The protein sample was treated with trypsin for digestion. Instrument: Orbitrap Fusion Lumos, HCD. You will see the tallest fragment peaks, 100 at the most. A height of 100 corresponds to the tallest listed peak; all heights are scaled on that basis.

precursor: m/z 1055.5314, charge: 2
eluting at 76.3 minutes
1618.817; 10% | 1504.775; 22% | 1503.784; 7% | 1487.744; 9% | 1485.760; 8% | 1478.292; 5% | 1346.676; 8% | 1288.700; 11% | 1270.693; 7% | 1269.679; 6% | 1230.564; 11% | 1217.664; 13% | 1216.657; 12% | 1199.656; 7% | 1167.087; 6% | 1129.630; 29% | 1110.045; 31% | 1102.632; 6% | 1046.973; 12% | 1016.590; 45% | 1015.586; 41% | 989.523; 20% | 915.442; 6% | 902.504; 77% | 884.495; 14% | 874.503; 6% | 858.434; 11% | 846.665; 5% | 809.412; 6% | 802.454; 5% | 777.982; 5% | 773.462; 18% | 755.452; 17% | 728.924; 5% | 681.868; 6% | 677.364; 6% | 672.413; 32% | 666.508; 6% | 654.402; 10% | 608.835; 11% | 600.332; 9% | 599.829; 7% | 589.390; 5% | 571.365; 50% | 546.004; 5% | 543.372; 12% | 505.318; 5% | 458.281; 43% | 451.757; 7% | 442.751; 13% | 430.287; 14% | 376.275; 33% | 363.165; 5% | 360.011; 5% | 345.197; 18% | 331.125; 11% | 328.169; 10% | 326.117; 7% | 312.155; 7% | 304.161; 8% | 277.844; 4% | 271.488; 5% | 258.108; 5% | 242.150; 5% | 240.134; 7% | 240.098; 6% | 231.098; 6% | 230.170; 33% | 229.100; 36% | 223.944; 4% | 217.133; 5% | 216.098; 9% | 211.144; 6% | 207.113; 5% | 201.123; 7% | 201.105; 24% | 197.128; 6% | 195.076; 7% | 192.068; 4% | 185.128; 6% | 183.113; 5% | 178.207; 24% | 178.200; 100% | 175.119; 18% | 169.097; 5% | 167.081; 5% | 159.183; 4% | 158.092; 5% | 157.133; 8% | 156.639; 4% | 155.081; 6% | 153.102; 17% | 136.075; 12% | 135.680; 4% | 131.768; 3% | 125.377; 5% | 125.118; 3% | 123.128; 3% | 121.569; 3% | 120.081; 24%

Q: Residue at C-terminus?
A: The residue is phenylalanine (F).

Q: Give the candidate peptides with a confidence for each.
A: [TMT6plex]-DIITTELNSATDNPMVF - almost certain

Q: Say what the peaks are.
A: b6 = 902.504; b3 = 571.365; b7+i = 1016.590; b2 = 458.281; b7 = 1015.586; tag ion = 230.170; b4 = 672.413; b8 = 1129.630; imm(F) = 120.081; b1 = 345.197; b5 = 773.462; b5-H2O = 755.452; b6-H2O = 884.495; a2 = 430.287; b9+i = 1217.664; b9 = 1216.657; a3 = 543.372; internal-TDN = 331.125; internal-PMV = 328.169; b4-H2O = 654.402; b12-H2O = 1485.760; b12 = 1503.784; b10-H2O+i = 1270.693; a6 = 874.503; b10-H2O = 1269.679

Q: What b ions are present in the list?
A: b1, b2, b3, b4, b5, b6, b7, b8, b9 and b12.

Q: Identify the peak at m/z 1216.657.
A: Peak at m/z 1216.657, assigned b9: the first 9 residues (DIITTELNS), charge 1+.

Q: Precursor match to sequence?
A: We calculate m/z 1055.5324, so the error is -1.0 ppm.

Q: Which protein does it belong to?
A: Histidine ammonia-lyase (Hal, P35492), residues 416 to 432.